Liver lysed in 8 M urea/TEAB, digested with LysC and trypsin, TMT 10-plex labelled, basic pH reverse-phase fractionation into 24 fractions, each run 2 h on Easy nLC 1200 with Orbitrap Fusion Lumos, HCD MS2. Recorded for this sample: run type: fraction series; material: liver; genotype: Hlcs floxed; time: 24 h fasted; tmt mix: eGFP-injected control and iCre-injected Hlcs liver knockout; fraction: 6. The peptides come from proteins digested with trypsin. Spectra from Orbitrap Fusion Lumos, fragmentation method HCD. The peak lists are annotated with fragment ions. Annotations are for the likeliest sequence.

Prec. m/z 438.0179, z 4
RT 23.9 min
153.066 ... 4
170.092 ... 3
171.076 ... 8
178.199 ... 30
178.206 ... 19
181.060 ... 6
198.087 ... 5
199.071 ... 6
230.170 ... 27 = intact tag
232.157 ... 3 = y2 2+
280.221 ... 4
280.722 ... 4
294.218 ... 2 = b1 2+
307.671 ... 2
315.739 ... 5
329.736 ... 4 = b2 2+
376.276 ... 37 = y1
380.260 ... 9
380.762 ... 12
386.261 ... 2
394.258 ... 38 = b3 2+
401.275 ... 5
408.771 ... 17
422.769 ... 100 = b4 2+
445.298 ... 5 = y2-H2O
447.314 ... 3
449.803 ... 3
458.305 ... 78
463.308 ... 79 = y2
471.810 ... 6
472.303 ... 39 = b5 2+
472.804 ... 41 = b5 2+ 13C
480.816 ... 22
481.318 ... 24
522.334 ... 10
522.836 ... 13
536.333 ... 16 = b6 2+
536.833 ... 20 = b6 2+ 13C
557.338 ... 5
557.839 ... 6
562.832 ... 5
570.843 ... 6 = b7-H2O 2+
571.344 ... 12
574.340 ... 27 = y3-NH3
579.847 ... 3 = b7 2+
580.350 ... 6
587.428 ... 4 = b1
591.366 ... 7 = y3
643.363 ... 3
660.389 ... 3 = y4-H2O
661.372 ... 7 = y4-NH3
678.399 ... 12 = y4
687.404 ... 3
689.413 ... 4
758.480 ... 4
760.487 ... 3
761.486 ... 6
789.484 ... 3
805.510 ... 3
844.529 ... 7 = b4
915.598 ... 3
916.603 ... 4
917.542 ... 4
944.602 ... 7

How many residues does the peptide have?
Number of residues: 10.

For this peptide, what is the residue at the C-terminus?
K (lysine).

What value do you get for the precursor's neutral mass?
The value is 1748.042 Da, the product of (m/z − 1.00728) and 4.

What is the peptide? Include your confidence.
[TMT6plex]-K[TMT6plex]AEGVQSQSK[TMT6plex], probability 99%

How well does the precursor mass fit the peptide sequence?
The m/z should be 438.0173 in theory, so the error is +1.4 ppm.

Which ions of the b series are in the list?
b1, b2, b3, b4, b5, b6 and b7.